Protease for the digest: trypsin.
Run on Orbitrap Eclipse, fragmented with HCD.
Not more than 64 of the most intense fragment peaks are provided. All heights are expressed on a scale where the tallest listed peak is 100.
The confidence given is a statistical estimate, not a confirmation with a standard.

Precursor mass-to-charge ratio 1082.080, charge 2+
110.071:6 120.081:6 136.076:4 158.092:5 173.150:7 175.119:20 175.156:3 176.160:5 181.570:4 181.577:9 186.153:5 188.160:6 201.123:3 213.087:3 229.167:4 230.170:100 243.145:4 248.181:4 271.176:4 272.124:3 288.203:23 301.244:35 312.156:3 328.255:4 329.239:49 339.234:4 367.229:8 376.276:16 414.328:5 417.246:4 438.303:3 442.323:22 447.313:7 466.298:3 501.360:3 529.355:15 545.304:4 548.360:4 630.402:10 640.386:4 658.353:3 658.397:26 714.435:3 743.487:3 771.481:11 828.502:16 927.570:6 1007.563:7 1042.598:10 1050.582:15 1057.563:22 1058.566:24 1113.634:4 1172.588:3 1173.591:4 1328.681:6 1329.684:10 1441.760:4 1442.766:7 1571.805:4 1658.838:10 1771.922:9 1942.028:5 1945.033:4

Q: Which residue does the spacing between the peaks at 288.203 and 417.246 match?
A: The step is 129.043; glutamate (E) has residue mass 129.043 and matches it.

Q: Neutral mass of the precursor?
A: By the relation M = (m/z − 1.00728) × 2, M is 2162.145 Da.

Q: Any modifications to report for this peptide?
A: Yes. What should be reported: a TMT 6/10/11-plex tag on the N-terminus and oxidation on M15.

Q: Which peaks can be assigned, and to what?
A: {"y(1) +R": 175.119, "y(2) +I": 288.203, "y(3) +E": 417.246, "b(1) +(+229.16)-V": 329.239, "b(2) +L": 442.323, "b(3) +S": 529.355, "b(4) +E": 658.397, "b(5) +L": 771.481, "b(6) +G": 828.502, "b(7) +V": 927.570, "b(8) +D": 1042.598, "b(9) +A": 1113.634, "y(1)-NH3": 158.092, "y(2)-NH3": 271.176, "y(6)-CH4SO": 658.353, "y(10)-CH4SO": 1057.563, "y(11)-CH4SO": 1172.588, "y(13)-CH4SO": 1328.681, "y(14)-CH4SO": 1441.760, "b(4)-H2O": 640.386, "a(1)": 301.244, "a(2)": 414.328, "a(3)": 501.360, "a(4)": 630.402, "a(5)": 743.487, "int LS": 201.123, "int GVD": 272.124, "whole tag": 230.170, "y(10)-CH4SO 13C": 1058.566, "y(11)-CH4SO 13C": 1173.591}

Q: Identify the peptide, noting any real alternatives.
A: (+229.16)-VLSELGVDAQSLSAM(+15.99)EIR
P(correct): 0.99
Close rivals: none close

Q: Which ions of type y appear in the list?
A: y1, y2 and y3.

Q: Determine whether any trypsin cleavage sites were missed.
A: Zero.

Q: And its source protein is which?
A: Isoleucine--tRNA ligase, mitochondrial (Iars2, Q8BIJ6), residues 164 to 181.

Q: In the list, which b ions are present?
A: b1, b2, b3, b4, b5, b6, b7, b8 and b9.